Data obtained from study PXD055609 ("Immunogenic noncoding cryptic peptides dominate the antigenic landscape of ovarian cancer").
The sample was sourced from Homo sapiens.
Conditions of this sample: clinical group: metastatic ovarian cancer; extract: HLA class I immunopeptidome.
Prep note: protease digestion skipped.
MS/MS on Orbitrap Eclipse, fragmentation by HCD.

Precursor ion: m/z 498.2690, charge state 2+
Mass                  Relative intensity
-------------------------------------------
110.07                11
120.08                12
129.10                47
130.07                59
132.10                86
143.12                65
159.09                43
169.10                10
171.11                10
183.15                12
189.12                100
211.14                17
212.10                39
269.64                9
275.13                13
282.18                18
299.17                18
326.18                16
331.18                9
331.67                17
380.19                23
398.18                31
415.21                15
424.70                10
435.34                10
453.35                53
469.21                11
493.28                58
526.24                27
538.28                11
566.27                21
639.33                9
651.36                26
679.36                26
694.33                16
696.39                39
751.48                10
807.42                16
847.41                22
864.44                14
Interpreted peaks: 132.10 is y1, 159.09 is imm W, 171.11 is y2-18, 183.15 is a2, 189.12 is y2, 211.14 is b2, 282.18 is b3, 299.17 is y3-18, 380.19 is internal-PAPN, 398.18 is internal-PNW, 493.28 is b5, 526.24 is internal-PNWQ, 566.27 is internal-PAPNW, 651.36 is a6, 679.36 is b6, 694.33 is internal-PAPNWQ, 807.42 is b7, 847.41 is b8-17, 864.44 is b8
Proposed peptide: IPAPNWQGL - high, 99%
Chemical formula: C47H70N12O12
Calculated monoisotopic mass: 994.5236 Da
Cleavages seen: 6 of 8
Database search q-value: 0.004
Protein match: BTB/POZ domain-containing protein 3 (BTBD3, Q9Y2F9)
Position in protein: 94-102
Organism: Homo sapiens
Residues the ladder does not order: I1-P2, P4-N5